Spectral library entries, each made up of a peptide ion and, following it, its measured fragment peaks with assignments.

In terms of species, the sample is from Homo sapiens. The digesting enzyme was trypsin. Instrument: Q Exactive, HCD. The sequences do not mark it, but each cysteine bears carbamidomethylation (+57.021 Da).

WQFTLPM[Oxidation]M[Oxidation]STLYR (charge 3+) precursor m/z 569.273
mz 120.081 abund 0.45 <F immonium>
mz 129.102 abund 0.10
mz 130.065 abund 0.08
mz 132.081 abund 0.18
mz 136.076 abund 0.19 <Y immonium>
mz 147.113 abund 0.05
mz 153.102 abund 0.07
mz 158.093 abund 0.08 <y1-NH3+>
mz 159.091 abund 1.00 <W immonium>
mz 170.060 abund 0.65
mz 175.119 abund 0.45 <y1+>
mz 181.097 abund 0.23
mz 187.086 abund 0.10
mz 201.123 abund 0.07
mz 204.113 abund 0.21
mz 215.140 abund 0.06 <TL internal>
mz 219.112 abund 0.05
mz 231.114 abund 0.11
mz 243.134 abund 0.05
mz 245.095 abund 0.24 <PM[Oxidation] internal>
mz 253.097 abund 0.05
mz 298.116 abund 0.14 <b2-NH3+>
mz 315.144 abund 0.31 <b2+>
mz 321.154 abund 0.07 <y2-NH3+>
mz 338.183 abund 0.18 <y2+>
mz 359.171 abund 0.18
mz 451.267 abund 0.09 <y3+>
mz 451.741 abund 0.21
mz 483.740 abund 0.21 <y8-CH4SO++>
mz 484.240 abund 0.23 <y8-CH4SO++ M+1>
mz 515.736 abund 0.21 <y8++>
mz 534.320 abund 0.06
mz 552.314 abund 0.09 <y4+>
mz 639.347 abund 0.38 <y5+>
mz 722.385 abund 0.49 <y6-CH4SO+>
mz 786.383 abund 0.07 <y6+>
mz 805.418 abund 0.23
mz 869.412 abund 0.10
mz 902.475 abund 0.19
mz 966.470 abund 0.19 <y8-CH4SO+>
How sure: confident